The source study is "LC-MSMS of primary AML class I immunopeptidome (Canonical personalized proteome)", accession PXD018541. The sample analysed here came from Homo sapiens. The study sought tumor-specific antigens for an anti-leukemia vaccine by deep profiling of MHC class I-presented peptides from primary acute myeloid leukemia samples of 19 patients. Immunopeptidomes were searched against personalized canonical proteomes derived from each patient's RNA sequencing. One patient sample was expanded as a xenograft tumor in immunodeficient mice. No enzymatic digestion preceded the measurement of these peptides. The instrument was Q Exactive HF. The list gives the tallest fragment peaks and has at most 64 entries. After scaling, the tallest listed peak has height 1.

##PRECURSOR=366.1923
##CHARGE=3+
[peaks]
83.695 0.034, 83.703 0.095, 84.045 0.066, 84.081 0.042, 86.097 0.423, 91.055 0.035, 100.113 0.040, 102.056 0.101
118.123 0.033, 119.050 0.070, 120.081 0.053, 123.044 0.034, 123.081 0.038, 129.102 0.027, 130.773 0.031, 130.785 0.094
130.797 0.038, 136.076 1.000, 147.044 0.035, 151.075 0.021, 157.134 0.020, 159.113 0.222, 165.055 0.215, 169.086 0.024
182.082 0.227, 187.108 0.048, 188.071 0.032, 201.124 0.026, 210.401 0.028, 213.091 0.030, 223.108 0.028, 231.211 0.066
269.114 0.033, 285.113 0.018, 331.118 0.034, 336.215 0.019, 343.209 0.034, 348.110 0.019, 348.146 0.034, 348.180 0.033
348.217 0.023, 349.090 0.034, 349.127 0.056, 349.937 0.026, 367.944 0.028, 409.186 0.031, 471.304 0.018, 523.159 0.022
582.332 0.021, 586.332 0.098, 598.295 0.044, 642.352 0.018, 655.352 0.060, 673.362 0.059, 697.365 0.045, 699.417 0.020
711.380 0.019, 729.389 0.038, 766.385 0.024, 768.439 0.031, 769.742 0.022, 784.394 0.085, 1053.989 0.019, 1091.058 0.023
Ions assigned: 182.08 is y1 +Y, 269.11 is y2 +S, 187.11 is b2 +SV, 343.21 is b3 +R, 471.30 is b4 +K, 586.33 is b5 +D, 699.42 is b6 +I, 159.11 is a2, 84.05 is Imm-E-H2O, 84.08 is Imm-K-NH3, 86.10 is Imm-L/I, 102.06 is Imm-E, 136.08 is Imm-Y
Candidates, best first:
1. SVRKDIESY: 99%
Modified residues: none
Molecular formula: C47H77N13O17
Calculated monoisotopic mass: 1095.5560 Da
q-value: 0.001
Protein match: Golgi SNAP receptor complex member 1 (GOSR1, O95249)
Location: 141-149
Taxon: Homo sapiens
Neutral mass: 1095.555 Da
Order not fixed by the main ion series: S1-V2